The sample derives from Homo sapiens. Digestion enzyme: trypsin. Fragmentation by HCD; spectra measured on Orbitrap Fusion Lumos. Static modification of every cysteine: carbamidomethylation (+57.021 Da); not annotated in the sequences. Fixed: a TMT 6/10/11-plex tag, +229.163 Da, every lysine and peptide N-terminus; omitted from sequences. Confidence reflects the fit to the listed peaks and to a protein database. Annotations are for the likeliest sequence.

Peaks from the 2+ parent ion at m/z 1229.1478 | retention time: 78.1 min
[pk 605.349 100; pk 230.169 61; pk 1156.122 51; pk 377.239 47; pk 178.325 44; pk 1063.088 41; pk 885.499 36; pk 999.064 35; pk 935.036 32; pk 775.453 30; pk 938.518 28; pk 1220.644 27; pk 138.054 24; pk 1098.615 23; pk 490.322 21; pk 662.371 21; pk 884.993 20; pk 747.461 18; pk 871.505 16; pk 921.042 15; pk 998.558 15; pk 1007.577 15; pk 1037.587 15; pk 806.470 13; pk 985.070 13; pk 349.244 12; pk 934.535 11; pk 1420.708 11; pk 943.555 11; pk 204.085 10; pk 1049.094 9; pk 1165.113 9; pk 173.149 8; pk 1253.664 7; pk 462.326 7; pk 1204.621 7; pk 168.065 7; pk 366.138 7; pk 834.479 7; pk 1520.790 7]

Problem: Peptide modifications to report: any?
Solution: No, none.

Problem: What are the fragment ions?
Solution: 1420.708 y11 | 377.239 b1 +F | 490.322 b2 +L | 605.349 b3 +D | 662.371 b4 +G | 775.453 b5 +I | 938.518 b6 +Y | 1037.587 b7 +V | 1253.664 b9 +SE | 834.479 b11++ +KG | 884.993 b12++ +T | 934.535 b13++ +V | 998.558 b14++ +Q | 349.244 a1 | 462.326 a2 | 747.461 a5 | 1220.644 p-NH3++ | 230.169 intact tag | 885.499 b12++ isotope | 999.064 b14++ isotope

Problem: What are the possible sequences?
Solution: FLDGIYVSEKGTVQQADE
ID confidence: 99%

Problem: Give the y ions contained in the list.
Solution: y11.

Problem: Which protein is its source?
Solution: Large ribosomal subunit protein uL6 (RPL9, P32969), residues 175 to 192.

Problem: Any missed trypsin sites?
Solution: The count is 1, after K10.

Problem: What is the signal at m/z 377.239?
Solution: Ion b1 is the peak at m/z 377.239: the first residue (F), charge 1+.